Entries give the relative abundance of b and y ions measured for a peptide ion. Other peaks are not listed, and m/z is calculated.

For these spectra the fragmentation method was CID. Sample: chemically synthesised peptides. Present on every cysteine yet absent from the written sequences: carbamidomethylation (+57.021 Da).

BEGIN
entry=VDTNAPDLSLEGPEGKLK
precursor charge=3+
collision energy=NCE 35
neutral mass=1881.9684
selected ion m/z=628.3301
m/z       Abund     Ion
215.103   70        b2
316.150   30        b3
364.719   60        y7++
430.193   30        b4
501.230   80        b5
529.298   20        y10++
585.840   60        y11++
643.354   10        y12++
671.409   20        y6
691.880   1000      y13++
727.398   480       y14++
728.430   140       y7
784.420   330       y15++
826.394   60        b8
834.944   990       y16++
857.473   20        y8
892.457   230       y17++
END

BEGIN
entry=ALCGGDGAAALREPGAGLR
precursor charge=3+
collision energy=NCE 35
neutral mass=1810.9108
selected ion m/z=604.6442
m/z       Abund     Ion
185.128   30        b2
345.224   91        y3
484.785   15        y9++
555.823   45        y11++
570.336   15        y6
619.852   106       y13++
621.798   15        b13++
677.365   45        y14++
705.876   151       y15++
734.387   1000      y16++
814.402   818       y17++
END

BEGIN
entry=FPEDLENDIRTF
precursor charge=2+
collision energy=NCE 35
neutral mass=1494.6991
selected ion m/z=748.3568
m/z       Abund     Ion
245.128   40        b2
267.134   30        y2
374.171   50        b3
423.235   240       y3
489.198   130       b4
536.319   1000      y4
602.282   90        b5
615.293   170       b10++
651.346   160       y5
665.817   210       b11++
674.823   650       y11++
731.325   140       b6
765.389   230       y6
845.368   30        b7
894.432   330       y7
960.395   550       b8
1007.516  190       y8
1073.479  50        b9
1122.543  200       y9
1229.580  60        b10
1251.585  150       y10
1348.638  20        y11
END

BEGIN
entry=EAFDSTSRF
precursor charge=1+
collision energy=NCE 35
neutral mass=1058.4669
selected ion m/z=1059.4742
m/z       Abund     Ion
409.219   20        y3
510.267   20        y4
597.299   1000      y5
712.326   30        y6
859.394   30        y7
894.395   270       b8
930.432   260       y8
END